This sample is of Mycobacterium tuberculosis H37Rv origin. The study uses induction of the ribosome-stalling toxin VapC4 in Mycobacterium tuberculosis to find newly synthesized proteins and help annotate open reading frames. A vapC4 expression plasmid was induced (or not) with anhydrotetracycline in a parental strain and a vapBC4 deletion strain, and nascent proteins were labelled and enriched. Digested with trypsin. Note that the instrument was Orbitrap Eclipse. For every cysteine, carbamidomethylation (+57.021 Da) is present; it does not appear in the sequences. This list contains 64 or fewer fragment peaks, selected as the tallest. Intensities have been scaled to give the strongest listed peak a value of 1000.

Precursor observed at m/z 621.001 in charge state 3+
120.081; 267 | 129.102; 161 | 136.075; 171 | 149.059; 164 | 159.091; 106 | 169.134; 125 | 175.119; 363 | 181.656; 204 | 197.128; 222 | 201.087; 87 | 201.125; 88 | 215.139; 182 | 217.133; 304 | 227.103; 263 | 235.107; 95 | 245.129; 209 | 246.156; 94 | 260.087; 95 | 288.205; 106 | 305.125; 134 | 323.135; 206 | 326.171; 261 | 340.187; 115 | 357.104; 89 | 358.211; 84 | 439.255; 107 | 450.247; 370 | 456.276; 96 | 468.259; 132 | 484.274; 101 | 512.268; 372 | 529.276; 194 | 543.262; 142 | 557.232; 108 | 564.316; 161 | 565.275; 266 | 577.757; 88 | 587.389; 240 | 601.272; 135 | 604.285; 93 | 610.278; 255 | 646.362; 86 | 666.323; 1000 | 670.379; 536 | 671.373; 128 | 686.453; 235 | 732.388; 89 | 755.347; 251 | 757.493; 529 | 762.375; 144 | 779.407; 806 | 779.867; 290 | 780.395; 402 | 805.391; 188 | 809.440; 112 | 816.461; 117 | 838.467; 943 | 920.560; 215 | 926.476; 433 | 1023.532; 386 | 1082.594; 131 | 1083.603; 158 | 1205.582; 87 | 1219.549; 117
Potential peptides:
- KLVEEAPAPFLTDFQR 0.99
Molecular formula: C86H133N21O25
Share of listed intensity explained: 50%
Stretches of unproven order: K1-A6, P7-A8, F14-Q15
Fragment assignments:
y1	175.119
y3	450.247
y4	565.275
y5	666.323
y6	779.407
y7	926.476
y8	1023.532
y8²⁺	512.268
b6	670.379
b8	838.467
b10	1082.594
y6-NH3	762.375
int LT-H2O	197.128
int EA	201.087
int LT	215.139
int PF-CO	217.133
int PF	245.129
int PFL	358.211
F immonium	120.081
b10 13C	1083.603